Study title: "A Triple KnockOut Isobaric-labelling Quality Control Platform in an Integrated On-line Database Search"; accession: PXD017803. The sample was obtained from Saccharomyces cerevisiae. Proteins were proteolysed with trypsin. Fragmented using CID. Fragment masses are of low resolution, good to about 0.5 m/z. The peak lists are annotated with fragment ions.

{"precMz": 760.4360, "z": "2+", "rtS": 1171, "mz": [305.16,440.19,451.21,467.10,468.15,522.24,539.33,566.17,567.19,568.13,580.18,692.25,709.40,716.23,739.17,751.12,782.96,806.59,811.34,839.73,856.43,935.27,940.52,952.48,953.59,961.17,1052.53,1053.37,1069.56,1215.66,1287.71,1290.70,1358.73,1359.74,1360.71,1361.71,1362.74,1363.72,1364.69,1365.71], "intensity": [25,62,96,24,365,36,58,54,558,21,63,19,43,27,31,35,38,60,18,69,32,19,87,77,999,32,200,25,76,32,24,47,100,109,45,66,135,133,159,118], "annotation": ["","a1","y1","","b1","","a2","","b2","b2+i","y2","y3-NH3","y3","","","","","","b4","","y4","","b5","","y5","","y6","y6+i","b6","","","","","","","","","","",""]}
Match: (itraq8)-YVPFEEK(itraq8)
Confidence: 99%
Mods: an iTRAQ 8-plex tag on the N-terminus and an iTRAQ 8-plex tag on K7
Elemental formula: C58[13C]14H110N14[15N]2O19
Monoisotopic mass: 1518.8544 Da
Species: Saccharomyces cerevisiae
Precursor neutral mass: 1518.857 Da